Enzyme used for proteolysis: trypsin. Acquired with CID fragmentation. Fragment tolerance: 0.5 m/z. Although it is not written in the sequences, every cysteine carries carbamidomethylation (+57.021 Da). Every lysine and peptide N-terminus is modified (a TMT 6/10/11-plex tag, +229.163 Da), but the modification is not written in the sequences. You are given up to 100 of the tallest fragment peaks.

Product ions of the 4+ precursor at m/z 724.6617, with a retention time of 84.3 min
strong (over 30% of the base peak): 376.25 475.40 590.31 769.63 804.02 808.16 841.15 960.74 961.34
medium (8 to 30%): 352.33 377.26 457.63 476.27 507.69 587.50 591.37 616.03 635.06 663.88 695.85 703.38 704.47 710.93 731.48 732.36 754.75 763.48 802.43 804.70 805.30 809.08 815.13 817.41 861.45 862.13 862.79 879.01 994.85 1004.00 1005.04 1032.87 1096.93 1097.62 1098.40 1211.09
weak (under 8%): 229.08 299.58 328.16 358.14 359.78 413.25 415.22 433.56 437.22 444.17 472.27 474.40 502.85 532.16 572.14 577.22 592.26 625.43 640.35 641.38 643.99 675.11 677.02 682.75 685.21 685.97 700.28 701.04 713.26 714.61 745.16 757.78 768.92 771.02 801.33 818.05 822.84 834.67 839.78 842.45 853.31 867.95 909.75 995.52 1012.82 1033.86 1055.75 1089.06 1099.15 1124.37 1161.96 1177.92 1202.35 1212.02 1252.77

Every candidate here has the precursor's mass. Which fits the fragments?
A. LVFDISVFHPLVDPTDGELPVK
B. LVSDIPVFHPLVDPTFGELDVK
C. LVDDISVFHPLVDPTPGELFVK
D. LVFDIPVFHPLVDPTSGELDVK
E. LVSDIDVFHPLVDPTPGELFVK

Best fit: D

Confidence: almost certain
Peaks accounted for: y(1) = 376.25, y(2) = 475.40, y(3) = 590.31, y(4) = 703.38, y(4)²⁺ = 352.33, y(18)³⁺ = 731.48, b(5) = 817.41, b(11)²⁺ = 754.75, b(12)²⁺ = 804.02, b(13)²⁺ = 861.45, b(15)²⁺ = 960.74, b(16)²⁺ = 1004.00, b(17)²⁺ = 1032.87, b(20)²⁺ = 1211.09, b(18)²⁺ or y(18)²⁺ = 1096.93, y(1) isotope = 377.26, y(2) isotope = 476.27, y(3) isotope = 591.37, y(4) isotope = 704.47